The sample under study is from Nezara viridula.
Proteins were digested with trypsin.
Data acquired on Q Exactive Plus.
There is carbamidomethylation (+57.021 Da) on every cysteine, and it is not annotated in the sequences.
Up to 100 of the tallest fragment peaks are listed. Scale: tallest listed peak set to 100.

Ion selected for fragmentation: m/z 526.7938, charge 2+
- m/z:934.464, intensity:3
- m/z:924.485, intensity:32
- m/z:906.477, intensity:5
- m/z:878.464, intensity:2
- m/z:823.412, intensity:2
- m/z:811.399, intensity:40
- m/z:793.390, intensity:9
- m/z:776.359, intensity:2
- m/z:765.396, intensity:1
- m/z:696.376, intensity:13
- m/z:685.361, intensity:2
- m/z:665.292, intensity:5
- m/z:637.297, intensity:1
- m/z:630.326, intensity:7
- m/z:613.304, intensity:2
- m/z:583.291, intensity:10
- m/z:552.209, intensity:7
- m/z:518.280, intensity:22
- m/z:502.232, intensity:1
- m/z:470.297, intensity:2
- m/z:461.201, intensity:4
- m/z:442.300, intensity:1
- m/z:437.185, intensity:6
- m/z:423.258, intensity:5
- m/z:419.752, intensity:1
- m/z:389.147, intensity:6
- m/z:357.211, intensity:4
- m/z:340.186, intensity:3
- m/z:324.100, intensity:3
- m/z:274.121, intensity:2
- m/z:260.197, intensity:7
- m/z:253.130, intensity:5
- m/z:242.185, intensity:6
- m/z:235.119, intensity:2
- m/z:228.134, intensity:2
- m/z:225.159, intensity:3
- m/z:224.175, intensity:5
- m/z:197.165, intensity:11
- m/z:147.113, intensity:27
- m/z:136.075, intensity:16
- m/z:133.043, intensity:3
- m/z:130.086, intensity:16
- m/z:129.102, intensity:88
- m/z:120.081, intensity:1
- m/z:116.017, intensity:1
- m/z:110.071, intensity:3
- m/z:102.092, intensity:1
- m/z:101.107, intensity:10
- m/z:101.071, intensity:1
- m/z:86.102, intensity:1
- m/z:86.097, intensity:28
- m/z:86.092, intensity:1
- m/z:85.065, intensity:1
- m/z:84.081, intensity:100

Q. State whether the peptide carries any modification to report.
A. Nope.

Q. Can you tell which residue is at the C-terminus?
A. Lysine, K.

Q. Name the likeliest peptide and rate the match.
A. KIDYICLK
Confidence in the match: fairly high
Could also be: KIDIYCLK (very low)
The order of two neighbouring residues is in doubt.

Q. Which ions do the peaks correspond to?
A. Imm-K-NH3 = 84.081 | y1-H2O+ = 129.102 | y6+ = 811.399 | y7+ = 924.485 | Imm-L/I = 86.097 | y1+ = 147.113 | parent-NH3++ = 518.280 | y1-NH3+ = 130.086 | Imm-Y = 136.075 | y5+ = 696.376 | a1+ = 101.107 | b6+ = 793.390 | y2+ = 260.197 | int(DYIC) = 552.209 | int(YIC) = 437.185 | b2+ = 242.185 | b2-H2O+ = 224.175 | b7+ = 906.477 | b3+ = 357.211 | b2-NH3+ = 225.159 | b3-NH3+ = 340.186 | Imm-C(cam) = 133.043 | b6-NH3+ = 776.359 | int(IC) = 274.121 | a6+ = 765.396

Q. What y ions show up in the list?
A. y1, y2, y5, y6 and y7.

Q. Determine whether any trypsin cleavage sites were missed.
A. Cleavage did not occur after K1; the total is 1.

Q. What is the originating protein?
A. SUEL-type lectin domain-containing protein (NEZAVI_LOCUS14678, A0A9P0HR81), residues 285 to 292.

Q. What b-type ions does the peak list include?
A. b2, b3, b6 and b7.